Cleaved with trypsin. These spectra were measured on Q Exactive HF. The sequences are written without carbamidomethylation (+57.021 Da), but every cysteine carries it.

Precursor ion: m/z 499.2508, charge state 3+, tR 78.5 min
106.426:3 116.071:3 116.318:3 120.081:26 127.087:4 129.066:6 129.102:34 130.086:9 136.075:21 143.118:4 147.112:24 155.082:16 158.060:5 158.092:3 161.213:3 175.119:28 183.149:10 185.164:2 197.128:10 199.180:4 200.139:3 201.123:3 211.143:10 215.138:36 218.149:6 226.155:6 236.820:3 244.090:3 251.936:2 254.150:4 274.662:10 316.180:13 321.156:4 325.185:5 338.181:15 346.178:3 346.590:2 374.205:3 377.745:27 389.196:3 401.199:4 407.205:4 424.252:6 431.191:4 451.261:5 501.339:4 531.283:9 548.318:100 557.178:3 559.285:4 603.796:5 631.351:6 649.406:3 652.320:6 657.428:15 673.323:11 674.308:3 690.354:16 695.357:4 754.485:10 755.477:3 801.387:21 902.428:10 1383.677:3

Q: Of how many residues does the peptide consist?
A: It contains 13 residues.

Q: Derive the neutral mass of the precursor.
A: The value is 1494.731 Da, the product of (m/z − 1.00728) and 3.

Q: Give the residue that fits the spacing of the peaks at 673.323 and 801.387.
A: The residue matching the gap of 128.064 is glutamine (Q), residue mass 128.059.

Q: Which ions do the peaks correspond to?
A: y(1) +R at 175.12; y(2) +Y at 338.18; y(3) +L at 451.26; y(4) +P at 548.32; y(4)++ at 274.66; y(5) +M(+15.99) at 695.36; b(2) +KP at 226.16; b(5) +GFE at 559.29; b(7) +GG at 673.32; b(8) +Q at 801.39; b(8)++ at 401.20; y(1)-NH3 at 158.09; y(2)-NH3 at 321.16; y(4)-NH3 at 531.28; y(5)-CH4SO at 631.35; PG-CO internal at 127.09; PG internal at 155.08; PL-CO internal at 183.15; PL internal at 211.14; EGG internal at 244.09; PLY internal at 374.21; PGFE internal at 431.19; Imm-F at 120.08; Imm-Y at 136.08

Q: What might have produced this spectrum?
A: KPGFEGGQM(+15.99)PLYR
How sure: 99%
Not ruled out: none in contention

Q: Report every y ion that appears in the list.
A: y1, y2, y3, y4 and y5.

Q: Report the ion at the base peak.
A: The peak at m/z 548.318 is the ion y(4), which here means the last 4 residues (PLYR), charge 1+.